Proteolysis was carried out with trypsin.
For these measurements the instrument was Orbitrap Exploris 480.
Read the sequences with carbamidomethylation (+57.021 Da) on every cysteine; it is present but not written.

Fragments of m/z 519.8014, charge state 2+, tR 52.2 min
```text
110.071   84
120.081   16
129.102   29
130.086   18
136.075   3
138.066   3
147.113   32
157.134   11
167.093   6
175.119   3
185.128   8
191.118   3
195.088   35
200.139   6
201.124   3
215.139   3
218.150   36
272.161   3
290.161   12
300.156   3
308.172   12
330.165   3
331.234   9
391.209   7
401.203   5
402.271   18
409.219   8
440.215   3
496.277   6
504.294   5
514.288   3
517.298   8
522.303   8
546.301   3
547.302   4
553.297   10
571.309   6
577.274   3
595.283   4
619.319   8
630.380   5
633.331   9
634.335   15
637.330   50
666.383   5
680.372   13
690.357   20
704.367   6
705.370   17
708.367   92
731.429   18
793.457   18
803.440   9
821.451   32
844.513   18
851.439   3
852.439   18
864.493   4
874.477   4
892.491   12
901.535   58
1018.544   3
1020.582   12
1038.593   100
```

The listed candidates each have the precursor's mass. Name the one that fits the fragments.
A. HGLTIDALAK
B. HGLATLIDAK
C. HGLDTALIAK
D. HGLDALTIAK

The answer is HGLTIDALAK, option A.

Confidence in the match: secure
Fragment assignments: 110.071 Imm-H; 129.102 y1-H2O; 130.086 y1-NH3; 147.113 y1; 157.134 int. AL-CO; 167.093 a2; 185.128 int. AL; 195.088 b2; 200.139 y2-H2O; 201.124 y2-NH3; 215.139 int. LT; 218.150 y2; 272.161 int. GLT; 290.161 b3-H2O; 300.156 int. IDA; 308.172 b3; 330.165 int. TID; 331.234 y3; 391.209 b4-H2O; 401.203 int. TIDA; 402.271 y4; 409.219 b4; 504.294 b5-H2O; 517.298 y5; 522.303 b5; 619.319 b6-H2O; 630.380 y6; 637.330 b6; 680.372 a7; 690.357 b7-H2O; 708.367 b7; 731.429 y7; 793.457 a8; 803.440 b8-H2O; 821.451 b8; 844.513 y8; 864.493 a9; 874.477 b9-H2O; 892.491 b9; 901.535 y9; 1038.593 parent